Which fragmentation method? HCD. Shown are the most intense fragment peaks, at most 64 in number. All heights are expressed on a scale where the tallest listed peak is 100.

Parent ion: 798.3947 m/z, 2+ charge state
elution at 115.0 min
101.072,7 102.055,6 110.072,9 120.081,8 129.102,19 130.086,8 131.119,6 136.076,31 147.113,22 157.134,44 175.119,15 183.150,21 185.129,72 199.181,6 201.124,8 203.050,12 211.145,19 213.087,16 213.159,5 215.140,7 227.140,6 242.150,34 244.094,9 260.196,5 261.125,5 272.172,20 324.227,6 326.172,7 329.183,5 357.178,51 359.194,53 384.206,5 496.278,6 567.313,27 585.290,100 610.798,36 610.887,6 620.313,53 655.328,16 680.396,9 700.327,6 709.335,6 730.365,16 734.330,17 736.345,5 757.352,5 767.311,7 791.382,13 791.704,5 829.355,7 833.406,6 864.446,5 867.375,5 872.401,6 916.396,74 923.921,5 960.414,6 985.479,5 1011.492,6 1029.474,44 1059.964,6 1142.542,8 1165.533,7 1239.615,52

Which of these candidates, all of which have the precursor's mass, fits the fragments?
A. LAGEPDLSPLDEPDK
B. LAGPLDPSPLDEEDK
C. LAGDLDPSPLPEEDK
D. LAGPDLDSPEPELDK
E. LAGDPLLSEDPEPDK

Which one? E, LAGDPLLSEDPEPDK.

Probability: 99%
Annotated peaks: 102.055 -> imm(E) | 129.102 -> y1-H2O | 130.086 -> y1-NH3 | 147.113 -> y1 | 157.134 -> a2 | 183.150 -> PL-CO internal | 185.129 -> b2 | 201.124 -> LS internal | 211.145 -> PL internal | 213.087 -> DP internal | 242.150 -> b3 | 244.094 -> AGD internal | 324.227 -> PLL internal | 326.172 -> DPL internal | 329.183 -> a4 | 357.178 -> b4 | 359.194 -> y3 | 567.313 -> b6 | 585.290 -> y5 | 620.313 -> y11²⁺ | 655.328 -> PLLSED internal | 680.396 -> b7 | 700.327 -> y6 | 829.355 -> y7 | 916.396 -> y8 | 1011.492 -> b10 | 1029.474 -> y9 | 1142.542 -> y10 | 1239.615 -> y11